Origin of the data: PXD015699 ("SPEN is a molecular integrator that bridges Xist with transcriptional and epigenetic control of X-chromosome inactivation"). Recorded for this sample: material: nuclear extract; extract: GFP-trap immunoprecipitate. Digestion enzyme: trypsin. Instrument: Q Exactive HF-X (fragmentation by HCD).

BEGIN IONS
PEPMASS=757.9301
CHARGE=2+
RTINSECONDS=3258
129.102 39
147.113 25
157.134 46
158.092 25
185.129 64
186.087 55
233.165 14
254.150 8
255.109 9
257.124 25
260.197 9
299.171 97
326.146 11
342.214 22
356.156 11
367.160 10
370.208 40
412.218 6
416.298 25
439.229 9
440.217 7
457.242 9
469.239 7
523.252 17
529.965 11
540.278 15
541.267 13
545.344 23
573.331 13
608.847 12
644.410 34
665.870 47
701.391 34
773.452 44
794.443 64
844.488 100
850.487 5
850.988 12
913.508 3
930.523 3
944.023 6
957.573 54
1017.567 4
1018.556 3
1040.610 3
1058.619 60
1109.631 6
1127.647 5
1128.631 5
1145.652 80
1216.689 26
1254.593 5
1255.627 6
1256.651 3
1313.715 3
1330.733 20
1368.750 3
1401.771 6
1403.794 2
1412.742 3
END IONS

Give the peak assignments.
147.113 y1; 260.197 y2; 416.298 y3; 545.344 y4; 644.410 y5; 773.452 y6; 844.488 y7; 957.573 y8; 1058.619 y9; 1145.652 y10; 573.331 y10++; 1216.689 y11; 608.847 y11++; 1330.733 y12; 665.870 y12++; 1401.771 y13; 701.391 y13++; 185.129 b2; 299.171 b3; 370.208 b4; 457.242 b5; 1368.750 b13; 129.102 y1-H2O; 1040.610 y9-H2O; 1127.647 y10-H2O; 1128.631 y10-NH3; 1313.715 y12-NH3; 439.229 b5-H2O; 440.217 b5-NH3; 540.278 b6-H2O; 541.267 b6-NH3; 157.134 a2; 342.214 a4; 158.092 AN-CO internal; 186.087 AN internal; 257.124 ANA internal

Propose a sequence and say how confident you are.
IANASTLAEVERLK [0.99]

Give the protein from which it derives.
U2 small nuclear ribonucleoprotein A' (Snrpa1, P57784), residues 208 to 221.

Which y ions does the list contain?
y1, y2, y3, y4, y5, y6, y7, y8, y9, y10, y11, y12 and y13.